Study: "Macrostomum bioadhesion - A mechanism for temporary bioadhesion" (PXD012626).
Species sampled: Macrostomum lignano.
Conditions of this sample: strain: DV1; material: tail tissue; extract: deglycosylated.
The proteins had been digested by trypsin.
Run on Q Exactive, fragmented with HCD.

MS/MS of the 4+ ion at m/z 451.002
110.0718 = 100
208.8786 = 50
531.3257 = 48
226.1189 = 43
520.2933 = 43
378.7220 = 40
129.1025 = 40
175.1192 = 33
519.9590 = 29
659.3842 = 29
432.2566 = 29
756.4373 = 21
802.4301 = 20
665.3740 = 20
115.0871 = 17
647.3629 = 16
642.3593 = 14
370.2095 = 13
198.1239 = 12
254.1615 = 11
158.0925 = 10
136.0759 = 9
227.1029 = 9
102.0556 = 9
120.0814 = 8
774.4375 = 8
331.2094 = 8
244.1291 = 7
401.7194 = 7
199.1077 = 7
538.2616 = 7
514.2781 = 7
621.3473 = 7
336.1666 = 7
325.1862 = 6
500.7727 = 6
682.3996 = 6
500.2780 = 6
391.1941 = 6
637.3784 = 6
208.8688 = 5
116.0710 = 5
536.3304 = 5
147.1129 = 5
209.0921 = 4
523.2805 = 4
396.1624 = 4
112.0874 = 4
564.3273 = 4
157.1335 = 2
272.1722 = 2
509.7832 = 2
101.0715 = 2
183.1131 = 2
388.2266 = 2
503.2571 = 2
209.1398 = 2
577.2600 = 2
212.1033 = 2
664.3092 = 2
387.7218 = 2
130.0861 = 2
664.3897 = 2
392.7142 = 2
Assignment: KDPRPNVTHPQVTGVR
Certainty: probable, 90%
PTMs: none
Elemental formula: C77H129N27O23
Monoisotopic mass: 1799.9755 Da
Intensity explained: 64%
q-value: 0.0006
Precursor neutral mass: 1799.979 Da
What each peak is:
110.0718 = 100 = imm H
208.8786 = 50 = ?
531.3257 = 48 = y5
226.1189 = 43 = b2-18
520.2933 = 43 = y14^3 isotope
378.7220 = 40 = y7^2
129.1025 = 40 = ?
175.1192 = 33 = y1
519.9590 = 29 = y14^3
659.3842 = 29 = y6
432.2566 = 29 = y4
756.4373 = 21 = y7
802.4301 = 20 = ?
665.3740 = 20 = int. PRPNVT
115.0871 = 17 = ?
647.3629 = 16 = ?
642.3593 = 14 = y6-17
370.2095 = 13 = y7-17^2
198.1239 = 12 = ?
254.1615 = 11 = int. PR
158.0925 = 10 = y1-17
136.0759 = 9 = ?
227.1029 = 9 = b2-17
102.0556 = 9 = ?
120.0814 = 8 = ?
774.4375 = 8 = ?
331.2094 = 8 = y3
244.1291 = 7 = b2
401.7194 = 7 = ?
199.1077 = 7 = ?
538.2616 = 7 = ?
514.2781 = 7 = b9-18^2
621.3473 = 7 = ?
336.1666 = 7 = int. THP
325.1862 = 6 = int. PQV
500.7727 = 6 = ?
682.3996 = 6 = ?
500.2780 = 6 = ?
391.1941 = 6 = ?
637.3784 = 6 = ?
208.8688 = 5 = ?
116.0710 = 5 = ?
536.3304 = 5 = ?
147.1129 = 5 = ?
209.0921 = 4 = ?
523.2805 = 4 = b9^2
396.1624 = 4 = ?
112.0874 = 4 = imm R-17
564.3273 = 4 = int. PRPNV
157.1335 = 2 = ?
272.1722 = 2 = ?
509.7832 = 2 = ?
101.0715 = 2 = imm Q
183.1131 = 2 = ?
388.2266 = 2 = ?
503.2571 = 2 = ?
209.1398 = 2 = ?
577.2600 = 2 = ?
212.1033 = 2 = int. PN
664.3092 = 2 = ?
387.7218 = 2 = ?
130.0861 = 2 = ?
664.3897 = 2 = ?
392.7142 = 2 = ?